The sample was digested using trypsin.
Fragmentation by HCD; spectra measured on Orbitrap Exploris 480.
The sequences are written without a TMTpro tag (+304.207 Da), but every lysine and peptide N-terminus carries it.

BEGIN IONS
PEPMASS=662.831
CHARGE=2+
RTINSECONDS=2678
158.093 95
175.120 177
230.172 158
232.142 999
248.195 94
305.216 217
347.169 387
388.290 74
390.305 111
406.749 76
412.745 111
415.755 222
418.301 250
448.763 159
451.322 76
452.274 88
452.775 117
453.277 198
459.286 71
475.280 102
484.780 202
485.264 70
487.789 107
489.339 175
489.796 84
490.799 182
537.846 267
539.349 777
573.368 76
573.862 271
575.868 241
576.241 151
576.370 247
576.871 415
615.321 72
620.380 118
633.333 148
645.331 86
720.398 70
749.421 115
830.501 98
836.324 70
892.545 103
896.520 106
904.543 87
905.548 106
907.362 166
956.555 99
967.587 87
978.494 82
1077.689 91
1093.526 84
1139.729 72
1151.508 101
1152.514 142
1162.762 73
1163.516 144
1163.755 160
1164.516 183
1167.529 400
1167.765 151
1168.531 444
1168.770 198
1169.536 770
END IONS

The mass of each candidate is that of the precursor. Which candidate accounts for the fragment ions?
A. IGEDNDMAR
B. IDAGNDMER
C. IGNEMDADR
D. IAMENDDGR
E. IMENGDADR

Selected: D, IAMENDDGR. Matched b and y ions per candidate: 3 for A, 3 for B, 3 for C, 12 for D and 3 for E.

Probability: 99%
Identified fragments: 232.14 = y2, 347.17 = y3, 418.30 = b1, 305.22 = intact tag, 175.12 = y1, 489.34 = b2, 907.36 = y8, 576.24 = y5, 620.38 = b3, 749.42 = b4, 390.31 = a1, 158.09 = y1-NH3, 1093.53 = b7, 978.49 = b6, 836.32 = y7